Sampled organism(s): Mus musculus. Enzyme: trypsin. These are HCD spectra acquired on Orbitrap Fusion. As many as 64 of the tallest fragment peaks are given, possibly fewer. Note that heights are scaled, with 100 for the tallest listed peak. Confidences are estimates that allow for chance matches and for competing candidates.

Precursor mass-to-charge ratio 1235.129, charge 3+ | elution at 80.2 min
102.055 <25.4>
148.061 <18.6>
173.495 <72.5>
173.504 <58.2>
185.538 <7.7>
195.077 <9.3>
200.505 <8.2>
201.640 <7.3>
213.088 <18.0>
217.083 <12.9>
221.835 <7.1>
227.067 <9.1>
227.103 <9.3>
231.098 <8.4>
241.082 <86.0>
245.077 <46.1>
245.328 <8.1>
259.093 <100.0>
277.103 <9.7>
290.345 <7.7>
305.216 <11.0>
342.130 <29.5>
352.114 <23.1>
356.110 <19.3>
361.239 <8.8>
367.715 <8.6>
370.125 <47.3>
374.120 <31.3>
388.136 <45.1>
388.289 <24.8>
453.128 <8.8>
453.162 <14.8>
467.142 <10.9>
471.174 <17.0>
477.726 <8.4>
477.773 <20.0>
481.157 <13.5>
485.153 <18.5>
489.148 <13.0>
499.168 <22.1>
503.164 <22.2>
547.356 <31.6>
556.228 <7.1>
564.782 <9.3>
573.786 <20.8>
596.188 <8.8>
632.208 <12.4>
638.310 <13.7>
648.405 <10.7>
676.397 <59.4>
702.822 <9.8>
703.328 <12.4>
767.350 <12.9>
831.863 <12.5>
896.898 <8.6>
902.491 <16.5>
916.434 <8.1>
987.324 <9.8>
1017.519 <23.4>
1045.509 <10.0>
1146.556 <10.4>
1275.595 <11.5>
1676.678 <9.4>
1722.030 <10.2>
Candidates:
* K[+304.2071]NEPEDEEEEEEEEEEEDDEEEEEDEE, toss-up
* [+304.2071]-KNEPEDEEEEEEEEEEEDDEEEEEDEE, long shot
The site of the modification is ambiguous.
Protein's organism: Mus musculus | Measured neutral mass: 3702.365 Da
Annotated peaks under the best match:
102.055 <25.4> imm E
148.061 <18.6> y1
173.495 <72.5> ?
173.504 <58.2> ?
185.538 <7.7> ?
195.077 <9.3> ?
200.505 <8.2> ?
201.640 <7.3> ?
213.088 <18.0> ?
217.083 <12.9> ?
221.835 <7.1> ?
227.067 <9.1> ?
227.103 <9.3> ?
231.098 <8.4> ?
241.082 <86.0> ?
245.077 <46.1> ?
245.328 <8.1> ?
259.093 <100.0> y2-H2O
277.103 <9.7> y2
290.345 <7.7> ?
305.216 <11.0> intact tag
342.130 <29.5> PED internal
352.114 <23.1> ?
356.110 <19.3> ?
361.239 <8.8> ?
367.715 <8.6> ?
370.125 <47.3> EEE-H2O internal
374.120 <31.3> y3-H2O
388.136 <45.1> EEE internal
388.289 <24.8> ?
453.128 <8.8> ?
453.162 <14.8> ?
467.142 <10.9> ?
471.174 <17.0> EPED internal
477.726 <8.4> ?
477.773 <20.0> ?
481.157 <13.5> ?
485.153 <18.5> ?
489.148 <13.0> EEDD internal
499.168 <22.1> ?
503.164 <22.2> y4-H2O
547.356 <31.6> b2
556.228 <7.1> ?
564.782 <9.3> b7-H2O++
573.786 <20.8> b7++
596.188 <8.8> ?
632.208 <12.4> y5-H2O
638.310 <13.7> b8++
648.405 <10.7> a3
676.397 <59.4> b3
702.822 <9.8> b9++
703.328 <12.4> b9++ isotope
767.350 <12.9> b10++
831.863 <12.5> b11++
896.898 <8.6> ?
902.491 <16.5> b5
916.434 <8.1> ?
987.324 <9.8> ?
1017.519 <23.4> b6
1045.509 <10.0> ?
1146.556 <10.4> b7
1275.595 <11.5> b8
1676.678 <9.4> ?
1722.030 <10.2> ?